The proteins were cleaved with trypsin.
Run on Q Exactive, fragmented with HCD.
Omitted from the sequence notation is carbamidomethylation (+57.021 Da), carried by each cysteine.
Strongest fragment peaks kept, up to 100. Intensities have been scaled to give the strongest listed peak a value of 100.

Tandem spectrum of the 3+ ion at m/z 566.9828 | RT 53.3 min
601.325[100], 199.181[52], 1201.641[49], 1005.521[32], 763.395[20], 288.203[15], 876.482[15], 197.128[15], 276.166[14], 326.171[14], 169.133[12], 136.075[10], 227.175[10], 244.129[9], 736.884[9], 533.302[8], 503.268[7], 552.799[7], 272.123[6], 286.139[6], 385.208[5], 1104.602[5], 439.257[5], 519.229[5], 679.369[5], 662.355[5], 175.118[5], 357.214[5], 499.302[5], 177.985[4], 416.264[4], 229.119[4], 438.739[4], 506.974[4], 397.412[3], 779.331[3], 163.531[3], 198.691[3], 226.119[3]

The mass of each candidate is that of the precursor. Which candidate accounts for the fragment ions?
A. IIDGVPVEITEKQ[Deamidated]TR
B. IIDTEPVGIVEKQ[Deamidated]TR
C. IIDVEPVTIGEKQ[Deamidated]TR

The answer is A, IIDGVPVEITEKQ[Deamidated]TR. How many b and y ions does each candidate match? 16 for A, 7 for B and 7 for C.

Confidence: 99%
Peaks accounted for:
mz,ion
169.133,VP-CO internal
175.118,y1
197.128,VP internal
199.181,a2
227.175,b2
229.119,ID internal
272.123,DGV internal
276.166,y2
286.139,IDG internal
326.171,PVE internal
385.208,IDGV internal
438.739,y7^2
439.257,PVEI internal
503.268,y8^2
533.302,y4
552.799,y9^2
601.325,y10^2
662.355,y5
679.369,y12^2
736.884,y13^2
763.395,y6
876.482,y7
1005.521,y8
1104.602,y9
1201.641,y10